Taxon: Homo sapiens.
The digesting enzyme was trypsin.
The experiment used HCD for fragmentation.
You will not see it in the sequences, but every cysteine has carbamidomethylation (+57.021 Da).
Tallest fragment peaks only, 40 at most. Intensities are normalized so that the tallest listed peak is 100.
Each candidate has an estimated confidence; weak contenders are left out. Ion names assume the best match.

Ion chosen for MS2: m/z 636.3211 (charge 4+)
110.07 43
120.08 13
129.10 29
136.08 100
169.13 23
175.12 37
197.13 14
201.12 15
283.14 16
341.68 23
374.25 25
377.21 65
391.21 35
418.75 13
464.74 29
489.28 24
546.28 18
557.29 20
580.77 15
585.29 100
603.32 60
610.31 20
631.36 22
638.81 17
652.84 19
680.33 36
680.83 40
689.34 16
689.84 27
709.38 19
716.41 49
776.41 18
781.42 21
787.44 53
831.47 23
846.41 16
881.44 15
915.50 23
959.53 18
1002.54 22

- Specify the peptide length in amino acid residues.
  Residue count: 22.

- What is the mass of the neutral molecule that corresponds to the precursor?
  Take the m/z, subtract 1.00728, multiply what remains by 4, and you get 2541.255 Da.

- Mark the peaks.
  136.08 imm(Y) | 585.29 b5 | 603.32 y5 | 787.44 y7 | 716.41 y6 | 110.07 imm(H) | 680.83 b12-NH3^2 | 175.12 y1 | 680.33 b12-H2O^2 | 391.21 b7^2 | 464.74 b8^2 | 689.84 b12^2 13C | 374.25 y3 | 489.28 y4 | 915.50 y8 | 169.13 int(PV-CO) | 341.68 b6^2 | 1002.54 y9 | 781.42 b7 | 610.31 b10^2 | 557.29 a5 | 546.28 b9^2 | 638.81 b11^2 | 689.34 b12^2 | 881.44 y15^2 | 197.13 int(PV) | 120.08 imm(F)

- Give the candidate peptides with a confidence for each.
  YGRAHPVFYQGTYSQALNDAKR
Confidence: very strong, 99%